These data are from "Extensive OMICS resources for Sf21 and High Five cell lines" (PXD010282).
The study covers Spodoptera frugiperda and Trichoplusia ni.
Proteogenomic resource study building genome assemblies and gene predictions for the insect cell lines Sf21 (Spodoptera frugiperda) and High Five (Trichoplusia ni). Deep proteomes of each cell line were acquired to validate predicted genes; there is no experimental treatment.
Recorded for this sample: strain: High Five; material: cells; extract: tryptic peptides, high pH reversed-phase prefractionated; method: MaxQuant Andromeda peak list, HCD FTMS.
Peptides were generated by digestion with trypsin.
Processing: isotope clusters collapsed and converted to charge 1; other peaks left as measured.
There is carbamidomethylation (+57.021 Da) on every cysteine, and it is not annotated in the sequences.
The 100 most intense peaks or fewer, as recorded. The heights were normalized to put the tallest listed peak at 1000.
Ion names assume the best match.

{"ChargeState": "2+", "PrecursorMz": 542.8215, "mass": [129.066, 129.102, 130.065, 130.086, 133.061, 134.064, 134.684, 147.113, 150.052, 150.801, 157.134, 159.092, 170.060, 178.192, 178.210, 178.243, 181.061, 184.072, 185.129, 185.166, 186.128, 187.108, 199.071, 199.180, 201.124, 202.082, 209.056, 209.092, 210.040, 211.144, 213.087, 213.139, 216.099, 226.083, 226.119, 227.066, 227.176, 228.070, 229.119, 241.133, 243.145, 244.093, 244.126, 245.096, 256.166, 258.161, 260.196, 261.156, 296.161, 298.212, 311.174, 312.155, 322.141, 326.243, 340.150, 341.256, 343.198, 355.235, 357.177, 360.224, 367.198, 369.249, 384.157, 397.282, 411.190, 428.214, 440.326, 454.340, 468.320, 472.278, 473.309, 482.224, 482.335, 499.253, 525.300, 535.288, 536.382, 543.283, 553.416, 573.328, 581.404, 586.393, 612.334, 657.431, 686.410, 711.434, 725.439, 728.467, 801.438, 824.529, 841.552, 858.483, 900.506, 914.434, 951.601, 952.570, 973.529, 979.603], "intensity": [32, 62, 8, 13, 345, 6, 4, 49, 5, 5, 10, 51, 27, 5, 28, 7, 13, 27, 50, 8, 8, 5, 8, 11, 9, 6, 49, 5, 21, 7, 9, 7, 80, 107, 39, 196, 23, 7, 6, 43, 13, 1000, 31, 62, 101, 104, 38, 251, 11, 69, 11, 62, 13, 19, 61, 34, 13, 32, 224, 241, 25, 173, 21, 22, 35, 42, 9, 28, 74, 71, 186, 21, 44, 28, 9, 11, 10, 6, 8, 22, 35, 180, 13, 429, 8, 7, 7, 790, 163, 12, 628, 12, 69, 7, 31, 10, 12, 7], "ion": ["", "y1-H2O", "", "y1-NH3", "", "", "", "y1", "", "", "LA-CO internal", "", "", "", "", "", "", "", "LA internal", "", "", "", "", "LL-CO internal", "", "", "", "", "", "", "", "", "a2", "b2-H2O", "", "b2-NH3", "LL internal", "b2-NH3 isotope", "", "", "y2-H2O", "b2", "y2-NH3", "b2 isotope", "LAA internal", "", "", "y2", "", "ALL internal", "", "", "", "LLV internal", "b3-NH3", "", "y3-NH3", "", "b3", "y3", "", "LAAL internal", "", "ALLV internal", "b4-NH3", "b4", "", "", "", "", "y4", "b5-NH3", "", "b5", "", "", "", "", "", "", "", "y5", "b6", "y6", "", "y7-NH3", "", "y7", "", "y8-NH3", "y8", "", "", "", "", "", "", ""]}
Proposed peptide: DQLAALLVNK, probability 0.99
Formula: C48H85N13O15 | Share of listed intensity explained: 74% | Bonds covered: 8 of 9 | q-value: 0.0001 | Order not fixed by the main ion series: D1-Q2